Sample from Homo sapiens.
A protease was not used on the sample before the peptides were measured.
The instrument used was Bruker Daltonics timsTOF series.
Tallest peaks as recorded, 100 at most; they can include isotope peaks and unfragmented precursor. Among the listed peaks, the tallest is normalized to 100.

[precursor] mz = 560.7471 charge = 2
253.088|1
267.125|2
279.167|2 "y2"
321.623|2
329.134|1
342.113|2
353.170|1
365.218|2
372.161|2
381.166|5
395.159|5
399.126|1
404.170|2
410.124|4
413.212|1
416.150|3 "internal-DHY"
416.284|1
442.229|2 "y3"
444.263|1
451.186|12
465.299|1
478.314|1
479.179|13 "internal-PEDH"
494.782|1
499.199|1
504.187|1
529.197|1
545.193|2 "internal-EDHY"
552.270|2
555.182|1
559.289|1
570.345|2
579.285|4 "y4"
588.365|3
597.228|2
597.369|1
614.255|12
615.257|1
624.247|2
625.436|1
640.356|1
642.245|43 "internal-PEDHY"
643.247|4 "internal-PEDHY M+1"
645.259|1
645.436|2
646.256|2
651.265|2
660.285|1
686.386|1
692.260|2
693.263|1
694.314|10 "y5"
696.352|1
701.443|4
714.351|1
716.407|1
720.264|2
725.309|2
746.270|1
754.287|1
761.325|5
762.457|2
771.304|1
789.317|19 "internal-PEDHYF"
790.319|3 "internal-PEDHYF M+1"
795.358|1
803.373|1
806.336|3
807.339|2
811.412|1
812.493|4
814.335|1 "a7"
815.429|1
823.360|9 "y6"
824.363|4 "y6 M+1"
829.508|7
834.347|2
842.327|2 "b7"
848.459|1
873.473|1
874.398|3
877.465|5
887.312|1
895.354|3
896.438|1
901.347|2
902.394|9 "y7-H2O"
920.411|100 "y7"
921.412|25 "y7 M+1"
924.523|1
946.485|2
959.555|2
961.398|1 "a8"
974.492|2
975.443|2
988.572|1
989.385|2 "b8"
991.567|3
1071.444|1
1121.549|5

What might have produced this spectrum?
AEPEDHYFL, probability 99%

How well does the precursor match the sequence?
Referenced to the computed m/z of 560.7509, the error is -6.8 ppm.

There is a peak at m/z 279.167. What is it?
The ion y2 gives the peak at m/z 279.167; it corresponds to the last 2 residues (FL), charge 1+.

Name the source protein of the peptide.
Actin-related protein 3 (ACTR3, P61158), residues 103 to 111; the same sequence is also encoded elsewhere (other genes: 1).